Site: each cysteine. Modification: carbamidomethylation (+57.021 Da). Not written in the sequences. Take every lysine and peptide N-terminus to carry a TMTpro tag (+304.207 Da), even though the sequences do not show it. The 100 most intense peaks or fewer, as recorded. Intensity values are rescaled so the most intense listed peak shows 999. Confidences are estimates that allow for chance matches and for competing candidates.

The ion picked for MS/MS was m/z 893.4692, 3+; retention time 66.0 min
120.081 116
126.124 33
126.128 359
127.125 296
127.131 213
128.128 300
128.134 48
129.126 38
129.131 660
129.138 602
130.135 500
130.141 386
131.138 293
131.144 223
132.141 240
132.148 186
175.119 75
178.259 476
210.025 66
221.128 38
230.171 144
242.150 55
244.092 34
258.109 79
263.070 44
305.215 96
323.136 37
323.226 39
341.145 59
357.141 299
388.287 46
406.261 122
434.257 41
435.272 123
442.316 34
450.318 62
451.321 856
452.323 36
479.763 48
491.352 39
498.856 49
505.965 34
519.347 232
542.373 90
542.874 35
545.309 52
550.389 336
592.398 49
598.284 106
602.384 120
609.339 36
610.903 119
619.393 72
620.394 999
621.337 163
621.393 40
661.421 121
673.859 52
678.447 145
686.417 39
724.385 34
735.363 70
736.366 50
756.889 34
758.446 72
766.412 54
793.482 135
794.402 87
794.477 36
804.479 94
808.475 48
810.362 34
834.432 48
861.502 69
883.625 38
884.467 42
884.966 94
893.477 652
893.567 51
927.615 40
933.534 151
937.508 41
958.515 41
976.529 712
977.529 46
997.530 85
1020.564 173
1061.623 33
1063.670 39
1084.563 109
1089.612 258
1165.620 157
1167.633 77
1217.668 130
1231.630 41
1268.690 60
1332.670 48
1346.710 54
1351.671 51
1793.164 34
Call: TLTPSGDLQETFSGM[Oxidation]DQVK (high, 99%)
Chemical formula: C103[13C]14H190N24[15N]4O40S
Monoisotopic mass: 2677.3766 Da
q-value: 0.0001
Source protein: Presequence protease, mitochondrial (Pitrm1, Q8K411)
Position in protein: 729-747
Neutral mass: 2677.386 Da
Residues whose order the peaks leave open: P4-S5, G14-D16
Fragment matches: 120.08 immonium F, 126.12 tag reporter, 126.13 tag reporter, 127.13 tag reporter, 127.13 tag reporter, 128.13 tag reporter, 128.13 tag reporter, 129.13 tag reporter, 129.13 tag reporter, 129.14 tag reporter, 130.14 tag reporter, 130.14 tag reporter, 131.14 tag reporter, 131.14 tag reporter, 132.14 tag reporter, 132.15 tag reporter, 242.15 LQ internal, 244.09 DQ internal, 258.11 QE internal, 263.07 M[Oxidation]D internal, 305.22 whole tag, 357.14 PSGD internal, 406.26 b1, 451.32 y1, 452.32 y1 13C, 491.35 a2, 519.35 b2, 550.39 y2, 592.40 a3, 598.28 PSGDLQ internal, 602.38 b3-H2O, 620.39 b3, 621.39 b3 13C, 661.42 y3-NH3, 678.45 y3, 804.48 b5, 861.50 b6, 933.53 y6-CH4SO, 958.52 b7-H2O, 976.53 b7, 977.53 b7 13C, 997.53 y6, 1020.56 y7-CH4SO, 1061.62 a8, 1084.56 y7, 1089.61 b8, 1167.63 y8-CH4SO, 1217.67 b9, 1231.63 y8, 1332.67 y9, 1346.71 b10

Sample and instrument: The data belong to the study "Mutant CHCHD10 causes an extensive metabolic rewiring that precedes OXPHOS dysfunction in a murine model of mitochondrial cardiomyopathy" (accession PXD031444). Sample: Mus musculus. Sample details: material: heart. Proteins were cut into peptides with trypsin. For these measurements the instrument was Orbitrap Fusion Lumos and fragmentation was done by HCD.